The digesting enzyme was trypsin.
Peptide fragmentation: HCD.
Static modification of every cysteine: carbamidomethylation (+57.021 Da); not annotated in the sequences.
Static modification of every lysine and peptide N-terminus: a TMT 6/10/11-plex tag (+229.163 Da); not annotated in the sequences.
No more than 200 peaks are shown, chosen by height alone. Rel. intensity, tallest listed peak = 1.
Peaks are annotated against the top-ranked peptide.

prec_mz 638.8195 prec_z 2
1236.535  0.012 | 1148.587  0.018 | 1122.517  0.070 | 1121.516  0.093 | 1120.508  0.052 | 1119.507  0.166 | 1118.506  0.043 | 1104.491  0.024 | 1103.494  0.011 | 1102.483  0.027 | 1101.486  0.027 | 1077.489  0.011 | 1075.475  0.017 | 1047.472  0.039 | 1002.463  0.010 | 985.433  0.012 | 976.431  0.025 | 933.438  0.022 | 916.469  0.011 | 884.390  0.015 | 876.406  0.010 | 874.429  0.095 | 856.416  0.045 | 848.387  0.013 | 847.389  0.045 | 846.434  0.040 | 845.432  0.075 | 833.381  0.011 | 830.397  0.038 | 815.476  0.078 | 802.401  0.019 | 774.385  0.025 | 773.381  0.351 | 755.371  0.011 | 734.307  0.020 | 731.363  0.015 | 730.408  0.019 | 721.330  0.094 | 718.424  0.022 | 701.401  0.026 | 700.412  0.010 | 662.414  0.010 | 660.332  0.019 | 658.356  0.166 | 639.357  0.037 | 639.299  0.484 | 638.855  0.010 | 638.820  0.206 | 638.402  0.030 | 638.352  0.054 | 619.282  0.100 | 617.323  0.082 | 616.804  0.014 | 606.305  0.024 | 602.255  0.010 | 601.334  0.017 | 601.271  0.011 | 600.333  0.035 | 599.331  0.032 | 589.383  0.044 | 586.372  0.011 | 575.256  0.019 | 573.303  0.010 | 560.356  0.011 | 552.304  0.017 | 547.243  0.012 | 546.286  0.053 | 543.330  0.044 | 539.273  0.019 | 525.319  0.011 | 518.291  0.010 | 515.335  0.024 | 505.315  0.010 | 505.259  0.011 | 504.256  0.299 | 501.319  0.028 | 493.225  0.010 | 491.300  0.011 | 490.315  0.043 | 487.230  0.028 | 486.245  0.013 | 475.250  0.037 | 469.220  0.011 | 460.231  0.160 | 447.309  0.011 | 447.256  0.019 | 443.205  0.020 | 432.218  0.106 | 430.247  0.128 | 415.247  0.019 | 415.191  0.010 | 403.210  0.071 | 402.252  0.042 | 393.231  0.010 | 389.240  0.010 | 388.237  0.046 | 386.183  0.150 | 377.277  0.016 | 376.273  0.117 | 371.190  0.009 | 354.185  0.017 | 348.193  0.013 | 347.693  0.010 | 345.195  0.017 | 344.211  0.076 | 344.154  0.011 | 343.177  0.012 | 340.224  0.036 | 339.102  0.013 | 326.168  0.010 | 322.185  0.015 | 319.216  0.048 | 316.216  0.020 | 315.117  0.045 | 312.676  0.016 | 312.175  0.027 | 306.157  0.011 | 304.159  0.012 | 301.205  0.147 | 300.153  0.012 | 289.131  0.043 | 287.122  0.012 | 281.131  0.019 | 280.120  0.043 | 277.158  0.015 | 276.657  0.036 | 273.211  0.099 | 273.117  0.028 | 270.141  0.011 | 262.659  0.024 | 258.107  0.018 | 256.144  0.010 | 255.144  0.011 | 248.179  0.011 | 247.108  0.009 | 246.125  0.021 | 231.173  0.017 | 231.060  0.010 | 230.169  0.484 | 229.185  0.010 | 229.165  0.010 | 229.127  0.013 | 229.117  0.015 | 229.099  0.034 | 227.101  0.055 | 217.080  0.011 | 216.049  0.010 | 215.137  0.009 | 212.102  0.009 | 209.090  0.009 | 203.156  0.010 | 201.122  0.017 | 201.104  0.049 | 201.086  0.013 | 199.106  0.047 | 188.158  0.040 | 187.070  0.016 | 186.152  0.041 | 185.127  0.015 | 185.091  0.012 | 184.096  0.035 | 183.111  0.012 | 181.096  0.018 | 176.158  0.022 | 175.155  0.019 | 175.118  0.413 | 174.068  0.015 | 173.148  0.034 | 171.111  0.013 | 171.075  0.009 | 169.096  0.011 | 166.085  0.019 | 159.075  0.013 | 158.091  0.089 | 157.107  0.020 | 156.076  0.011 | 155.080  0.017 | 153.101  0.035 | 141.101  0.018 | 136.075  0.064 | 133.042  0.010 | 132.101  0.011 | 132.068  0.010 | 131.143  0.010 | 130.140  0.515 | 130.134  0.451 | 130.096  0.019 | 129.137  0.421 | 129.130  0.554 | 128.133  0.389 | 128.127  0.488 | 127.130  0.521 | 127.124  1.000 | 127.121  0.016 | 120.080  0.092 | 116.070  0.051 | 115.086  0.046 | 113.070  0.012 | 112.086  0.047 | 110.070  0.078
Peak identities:
175.118 y1 +R
306.157 y2 +M
403.210 y3 +P
504.256 y4 +T
619.282 y5 +D
734.307 y6 +D
847.389 y7 +L
976.431 y8 +E
301.205 b1 +A
430.247 b2 +E
543.330 b3 +L
658.356 b4 +D
773.381 b5 +D
874.429 b6 +T
157.107 y1-H2O
158.091 y1-NH3
289.131 y2-NH3
386.183 y3-NH3
486.245 y4-H2O
487.230 y4-NH3
601.271 y5-H2O
602.255 y5-NH3
415.191 y7-H2O^2
525.319 b3-H2O
755.371 b5-H2O
856.416 b6-H2O
273.211 a1
402.252 a2
515.335 a3
846.434 a6
638.820 prec^2
112.086 imm. R-NH3
230.169 whole tag
127.121 tag reporter
127.124 tag reporter
127.130 tag reporter
128.127 tag reporter
128.133 tag reporter
129.130 tag reporter
129.137 tag reporter
130.134 tag reporter
130.140 tag reporter
131.143 tag reporter
231.173 whole tag iso1
505.259 y4 iso1
774.385 b5 iso1
848.387 y7 iso1
Sequence: AELDDTPMR
Confidence in the match: very high
Also possible: none in contention
Modified residues: only the fixed ones
Precursor mass error: -6.8 ppm
Share of listed intensity explained: 62%
Bonds covered: 8 of 8
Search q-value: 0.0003
Observed mass: 1275.624 Da
Residues the ladder does not order: none